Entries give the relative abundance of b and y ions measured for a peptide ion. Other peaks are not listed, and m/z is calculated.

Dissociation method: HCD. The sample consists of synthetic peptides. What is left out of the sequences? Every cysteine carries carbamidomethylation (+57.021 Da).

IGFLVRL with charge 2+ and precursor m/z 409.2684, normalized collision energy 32
171.113 8 b2
288.203 3 y2
318.181 10 b3
387.271 21 y3
500.355 25 y4
647.424 27 y5
704.445 100 y6

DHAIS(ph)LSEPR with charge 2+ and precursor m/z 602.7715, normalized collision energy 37
175.119 16 y1
253.093 100 b2
272.172 70 y2
324.130 42 b3
401.214 2 y3
437.214 3 b4
488.246 8 y4
601.330 10 y5
768.329 2 y6
952.450 2 y8

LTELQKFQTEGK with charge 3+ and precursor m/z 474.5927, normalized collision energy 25
204.134 8 y2
215.139 19 b2
333.177 1 y3
344.182 4 b3
419.227 4 y7^2
434.225 6 y4
483.256 8 y8^2
539.798 30 y9^2
562.283 3 y5
604.320 99 y10^2
654.843 100 y11^2
709.352 9 y6
837.446 7 y7
965.505 3 y8
1078.589 1 y9